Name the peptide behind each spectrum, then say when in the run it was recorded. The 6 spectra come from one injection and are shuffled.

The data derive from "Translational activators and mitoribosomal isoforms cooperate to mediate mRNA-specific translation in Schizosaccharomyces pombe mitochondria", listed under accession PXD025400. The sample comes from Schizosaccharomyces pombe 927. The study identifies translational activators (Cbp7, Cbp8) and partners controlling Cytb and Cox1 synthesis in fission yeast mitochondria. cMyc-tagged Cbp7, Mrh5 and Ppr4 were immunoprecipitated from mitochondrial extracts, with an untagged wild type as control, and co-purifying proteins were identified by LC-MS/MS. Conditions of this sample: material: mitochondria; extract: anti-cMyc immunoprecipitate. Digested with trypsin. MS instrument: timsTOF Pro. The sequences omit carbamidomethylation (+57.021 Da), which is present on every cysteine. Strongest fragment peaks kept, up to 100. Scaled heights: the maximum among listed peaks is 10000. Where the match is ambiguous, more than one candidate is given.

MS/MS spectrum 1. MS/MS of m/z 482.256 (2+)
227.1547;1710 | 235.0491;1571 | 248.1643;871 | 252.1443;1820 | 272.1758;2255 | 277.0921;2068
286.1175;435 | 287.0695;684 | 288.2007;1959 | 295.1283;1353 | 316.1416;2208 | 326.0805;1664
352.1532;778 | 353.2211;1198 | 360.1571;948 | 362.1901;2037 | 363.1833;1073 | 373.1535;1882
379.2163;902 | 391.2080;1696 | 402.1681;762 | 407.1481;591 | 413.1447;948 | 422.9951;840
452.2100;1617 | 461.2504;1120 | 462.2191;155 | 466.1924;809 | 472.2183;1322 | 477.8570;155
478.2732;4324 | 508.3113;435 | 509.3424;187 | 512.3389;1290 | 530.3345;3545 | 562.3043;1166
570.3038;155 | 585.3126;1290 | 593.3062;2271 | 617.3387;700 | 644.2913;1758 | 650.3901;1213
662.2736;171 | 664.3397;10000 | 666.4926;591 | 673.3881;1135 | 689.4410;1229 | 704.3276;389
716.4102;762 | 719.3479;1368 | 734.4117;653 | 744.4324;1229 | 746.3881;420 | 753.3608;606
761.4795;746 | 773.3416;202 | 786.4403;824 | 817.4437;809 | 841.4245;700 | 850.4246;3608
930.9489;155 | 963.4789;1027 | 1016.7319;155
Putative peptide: LWADVGFR (99%)
Peak assignments:
- 272.1758: a2
- 373.1535: WAD internal
- 379.2163: y3
- 461.2504: y4-NH3
- 472.2183: WADV internal
- 478.2732: y4
- 585.3126: b5
- 593.3062: y5
- 664.3397: y6
- 850.4246: y7
Elution time: 69.7 minutes

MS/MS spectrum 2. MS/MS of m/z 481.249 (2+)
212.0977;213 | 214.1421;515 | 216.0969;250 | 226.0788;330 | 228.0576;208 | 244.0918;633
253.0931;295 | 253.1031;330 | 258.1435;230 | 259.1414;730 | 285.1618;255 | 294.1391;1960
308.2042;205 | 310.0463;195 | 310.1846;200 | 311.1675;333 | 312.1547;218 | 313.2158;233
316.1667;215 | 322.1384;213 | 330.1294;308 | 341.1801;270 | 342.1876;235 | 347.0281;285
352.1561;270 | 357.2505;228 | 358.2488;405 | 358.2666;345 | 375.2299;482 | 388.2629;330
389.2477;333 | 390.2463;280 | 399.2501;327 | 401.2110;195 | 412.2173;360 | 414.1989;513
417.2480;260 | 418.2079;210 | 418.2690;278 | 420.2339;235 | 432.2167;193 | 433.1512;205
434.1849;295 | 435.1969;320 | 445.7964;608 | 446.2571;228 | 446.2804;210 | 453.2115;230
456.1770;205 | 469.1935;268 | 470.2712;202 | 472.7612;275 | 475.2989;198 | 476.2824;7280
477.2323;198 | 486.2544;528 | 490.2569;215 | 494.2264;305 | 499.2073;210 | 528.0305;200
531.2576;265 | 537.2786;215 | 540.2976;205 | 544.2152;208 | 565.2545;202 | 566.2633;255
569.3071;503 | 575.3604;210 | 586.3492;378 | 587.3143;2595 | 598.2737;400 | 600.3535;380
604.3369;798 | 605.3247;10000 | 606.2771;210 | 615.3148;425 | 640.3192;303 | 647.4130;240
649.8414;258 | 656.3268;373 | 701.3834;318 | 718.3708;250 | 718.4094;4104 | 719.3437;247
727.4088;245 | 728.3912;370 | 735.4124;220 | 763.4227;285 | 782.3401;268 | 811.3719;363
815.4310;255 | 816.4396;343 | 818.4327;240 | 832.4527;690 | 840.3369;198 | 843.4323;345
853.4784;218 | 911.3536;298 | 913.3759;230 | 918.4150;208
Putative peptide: ENIESLTR (99%)
Peak assignments:
- 216.0969: a2
- 226.0788: b2-H2O
- 244.0918: b2
- 259.1414: y2-NH3
- 389.2477: y3
- 469.1935: b4-NH3
- 476.2824: y4
- 587.3143: y5-H2O
- 605.3247: y5
- 701.3834: y6-NH3
- 718.4094: y6
- 815.4310: y7-NH3
- 832.4527: y7
Elution time: 43.5 minutes

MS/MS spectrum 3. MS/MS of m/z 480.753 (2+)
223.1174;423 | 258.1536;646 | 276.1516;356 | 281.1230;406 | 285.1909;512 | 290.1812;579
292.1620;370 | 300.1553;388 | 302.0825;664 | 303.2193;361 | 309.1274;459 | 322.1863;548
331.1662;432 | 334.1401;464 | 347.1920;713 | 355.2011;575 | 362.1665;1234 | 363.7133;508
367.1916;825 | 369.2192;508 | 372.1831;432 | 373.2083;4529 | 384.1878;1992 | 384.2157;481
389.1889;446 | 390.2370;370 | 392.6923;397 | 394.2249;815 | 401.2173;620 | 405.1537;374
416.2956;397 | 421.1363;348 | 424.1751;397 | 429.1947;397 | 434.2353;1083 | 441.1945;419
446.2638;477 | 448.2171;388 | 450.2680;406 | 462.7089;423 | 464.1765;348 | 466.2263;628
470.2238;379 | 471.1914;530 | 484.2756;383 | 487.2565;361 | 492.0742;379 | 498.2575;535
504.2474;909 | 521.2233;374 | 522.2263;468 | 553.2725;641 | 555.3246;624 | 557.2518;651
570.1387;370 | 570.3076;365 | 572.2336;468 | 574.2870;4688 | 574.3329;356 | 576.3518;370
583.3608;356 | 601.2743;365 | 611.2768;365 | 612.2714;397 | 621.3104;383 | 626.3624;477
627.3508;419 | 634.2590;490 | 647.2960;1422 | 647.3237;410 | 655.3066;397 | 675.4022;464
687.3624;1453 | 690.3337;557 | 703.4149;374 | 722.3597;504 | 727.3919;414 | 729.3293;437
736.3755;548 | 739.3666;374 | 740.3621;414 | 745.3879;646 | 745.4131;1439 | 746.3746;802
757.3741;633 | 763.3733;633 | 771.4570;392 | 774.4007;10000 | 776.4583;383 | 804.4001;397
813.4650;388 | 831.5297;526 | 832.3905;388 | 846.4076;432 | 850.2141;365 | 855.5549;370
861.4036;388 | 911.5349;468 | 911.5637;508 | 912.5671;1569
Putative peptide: SVSISNPEK (99%)
Peak assignments:
- 276.1516: y2
- 355.2011: y3-H2O
- 369.2192: b4-H2O
- 373.2083: y3
- 470.2238: y4-NH3
- 487.2565: y4
- 557.2518: y5-NH3
- 574.2870: y5
- 687.3624: y6
- 757.3741: y7-NH3
- 774.4007: y7
Elution time: 35.2 minutes

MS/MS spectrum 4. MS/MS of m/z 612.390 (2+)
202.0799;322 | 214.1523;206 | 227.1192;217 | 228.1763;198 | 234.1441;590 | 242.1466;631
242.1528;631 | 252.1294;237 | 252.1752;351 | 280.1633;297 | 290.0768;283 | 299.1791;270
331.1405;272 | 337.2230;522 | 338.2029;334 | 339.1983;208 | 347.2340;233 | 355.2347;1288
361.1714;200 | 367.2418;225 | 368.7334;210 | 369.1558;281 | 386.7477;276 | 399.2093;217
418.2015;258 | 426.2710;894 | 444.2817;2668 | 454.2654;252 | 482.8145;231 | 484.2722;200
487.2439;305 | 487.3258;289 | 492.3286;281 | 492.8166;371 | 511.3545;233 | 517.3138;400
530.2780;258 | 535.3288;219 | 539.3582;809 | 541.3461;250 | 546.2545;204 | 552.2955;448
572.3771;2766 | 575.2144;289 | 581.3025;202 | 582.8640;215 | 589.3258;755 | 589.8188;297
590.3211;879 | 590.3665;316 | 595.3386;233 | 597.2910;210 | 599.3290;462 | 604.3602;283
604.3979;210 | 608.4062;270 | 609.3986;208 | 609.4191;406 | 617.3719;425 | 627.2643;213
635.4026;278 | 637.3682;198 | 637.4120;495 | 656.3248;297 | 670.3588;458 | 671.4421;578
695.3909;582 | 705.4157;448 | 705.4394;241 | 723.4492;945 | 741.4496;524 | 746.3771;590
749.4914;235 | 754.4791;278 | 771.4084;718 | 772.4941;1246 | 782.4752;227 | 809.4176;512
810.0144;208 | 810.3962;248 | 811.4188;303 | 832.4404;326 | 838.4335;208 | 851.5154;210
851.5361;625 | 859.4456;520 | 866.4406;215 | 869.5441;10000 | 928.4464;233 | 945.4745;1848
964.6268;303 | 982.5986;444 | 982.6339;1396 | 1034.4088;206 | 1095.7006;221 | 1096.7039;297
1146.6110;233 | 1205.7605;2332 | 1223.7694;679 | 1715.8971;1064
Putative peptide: QLLPTVKPISK (99%)
Peak assignments:
- 214.1523: a2
- 234.1441: y2
- 242.1528: b2
- 337.2230: b3-H2O
- 338.2029: b3-NH3
- 347.2340: y3
- 355.2347: b3
- 386.7477: y7^2+
- 426.2710: y4-H2O
- 444.2817: y4
- 482.8145: y9-H2O^2+
- 535.3288: b5-H2O
- 539.3582: y10-H2O^2+
- 572.3771: y5
- 671.4421: y6
- 754.4791: y7-H2O
- 772.4941: y7
- 851.5361: y8-H2O
- 869.5441: y8
- 964.6268: y9-H2O
- 982.6339: y9
- 1095.7006: y10
- 1096.7039: y10 isotope
- 1223.7694: precursor
Elution time: 56.6 minutes

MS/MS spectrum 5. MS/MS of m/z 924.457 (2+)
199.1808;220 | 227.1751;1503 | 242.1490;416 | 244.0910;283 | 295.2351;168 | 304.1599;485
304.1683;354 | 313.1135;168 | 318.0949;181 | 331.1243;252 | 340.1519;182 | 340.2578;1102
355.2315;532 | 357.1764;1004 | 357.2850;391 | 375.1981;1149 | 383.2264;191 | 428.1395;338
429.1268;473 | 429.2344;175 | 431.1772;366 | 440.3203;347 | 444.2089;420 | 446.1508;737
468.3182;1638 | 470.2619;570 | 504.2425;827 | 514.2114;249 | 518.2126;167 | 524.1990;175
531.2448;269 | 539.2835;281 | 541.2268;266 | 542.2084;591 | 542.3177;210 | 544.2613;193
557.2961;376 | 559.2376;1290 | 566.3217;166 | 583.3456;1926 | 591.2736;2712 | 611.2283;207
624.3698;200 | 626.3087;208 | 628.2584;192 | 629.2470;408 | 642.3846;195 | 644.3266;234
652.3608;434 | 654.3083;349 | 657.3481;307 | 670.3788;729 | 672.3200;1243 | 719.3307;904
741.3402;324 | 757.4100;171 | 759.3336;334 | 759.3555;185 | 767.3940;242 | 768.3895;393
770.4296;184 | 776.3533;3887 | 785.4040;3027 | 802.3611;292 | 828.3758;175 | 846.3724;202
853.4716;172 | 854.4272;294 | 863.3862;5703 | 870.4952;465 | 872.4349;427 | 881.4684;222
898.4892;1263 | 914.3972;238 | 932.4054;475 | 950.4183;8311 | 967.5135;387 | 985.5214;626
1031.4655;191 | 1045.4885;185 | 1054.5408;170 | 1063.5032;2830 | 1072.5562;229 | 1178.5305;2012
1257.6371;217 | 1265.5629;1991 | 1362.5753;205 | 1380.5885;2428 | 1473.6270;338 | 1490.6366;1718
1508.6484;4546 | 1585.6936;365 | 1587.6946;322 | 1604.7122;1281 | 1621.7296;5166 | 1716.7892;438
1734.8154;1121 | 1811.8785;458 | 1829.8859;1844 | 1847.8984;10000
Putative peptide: ILIQDSDLSSGQSEAER (99%)
Peak assignments:
- 199.1808: a2
- 227.1751: b2
- 242.1490: IQ internal
- 244.0910: QD internal
- 304.1599: y2
- 313.1135: QDS-H2O internal
- 318.0949: DSD internal
- 331.1243: QDS internal
- 340.2578: b3
- 355.2315: LIQ internal
- 357.1764: IQD internal
- 375.1981: y3
- 431.1772: DSDL internal
- 440.3203: a4
- 444.2089: IQDS internal
- 446.1508: QDSD internal
- 468.3182: b4
- 470.2619: LIQD internal
- 504.2425: y4
- 566.3217: b5-NH3
- 583.3456: b5
- 591.2736: y5
- 642.3846: a6
- 652.3608: b6-H2O
- 670.3788: b6
- 719.3307: y6
- 757.4100: a7
- 759.3336: y7-NH3
- 767.3940: b7-H2O
- 776.3533: y7
- 785.4040: b7
- 802.3611: y15-H2O^2+
- 863.3862: y8
- 870.4952: a8
- 881.4684: b8-NH3
- 898.4892: b8
- 932.4054: y9-H2O
- 950.4183: y9
- 967.5135: b9-H2O
- 985.5214: b9
- 1045.4885: y10-H2O
- 1054.5408: b10-H2O
- 1063.5032: y10
- 1072.5562: b10
- 1178.5305: y11
- 1257.6371: b12
- 1265.5629: y12
- 1362.5753: y13-H2O
- 1380.5885: y13
- 1490.6366: y14-H2O
- 1508.6484: y14
- 1604.7122: y15-NH3
- 1621.7296: y15
- 1734.8154: y16
- 1847.8984: precursor
Elution time: 58.8 minutes

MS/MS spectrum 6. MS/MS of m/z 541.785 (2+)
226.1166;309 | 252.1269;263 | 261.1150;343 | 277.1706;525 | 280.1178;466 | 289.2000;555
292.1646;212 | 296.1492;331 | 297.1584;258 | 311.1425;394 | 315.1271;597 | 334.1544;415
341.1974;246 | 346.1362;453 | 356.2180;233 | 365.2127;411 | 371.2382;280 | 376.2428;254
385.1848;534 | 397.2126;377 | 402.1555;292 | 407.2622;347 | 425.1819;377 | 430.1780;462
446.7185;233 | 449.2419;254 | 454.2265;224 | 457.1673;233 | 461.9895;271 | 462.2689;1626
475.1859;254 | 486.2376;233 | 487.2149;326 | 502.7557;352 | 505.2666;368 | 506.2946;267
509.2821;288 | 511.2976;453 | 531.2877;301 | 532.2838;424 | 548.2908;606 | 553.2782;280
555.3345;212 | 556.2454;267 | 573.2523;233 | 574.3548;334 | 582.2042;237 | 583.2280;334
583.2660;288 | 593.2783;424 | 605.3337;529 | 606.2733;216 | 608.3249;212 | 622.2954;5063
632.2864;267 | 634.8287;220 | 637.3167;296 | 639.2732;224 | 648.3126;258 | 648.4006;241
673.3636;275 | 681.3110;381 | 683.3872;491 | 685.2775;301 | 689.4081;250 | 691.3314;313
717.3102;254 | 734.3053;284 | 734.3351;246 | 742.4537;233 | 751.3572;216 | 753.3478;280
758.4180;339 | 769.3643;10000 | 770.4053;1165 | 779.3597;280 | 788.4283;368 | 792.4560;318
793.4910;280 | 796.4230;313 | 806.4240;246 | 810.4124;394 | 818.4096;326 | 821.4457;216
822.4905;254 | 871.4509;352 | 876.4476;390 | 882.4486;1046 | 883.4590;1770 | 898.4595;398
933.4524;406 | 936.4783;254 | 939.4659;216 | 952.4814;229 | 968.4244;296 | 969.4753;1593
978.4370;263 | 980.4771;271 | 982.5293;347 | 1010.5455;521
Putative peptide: LSIFCSSLR (98%)
Peak assignments:
- 385.1848: y6^2+
- 462.2689: y4
- 622.2954: y5
- 751.3572: y6-H2O
- 769.3643: y6
- 882.4486: y7
- 969.4753: y8
Elution time: 68.8 minutes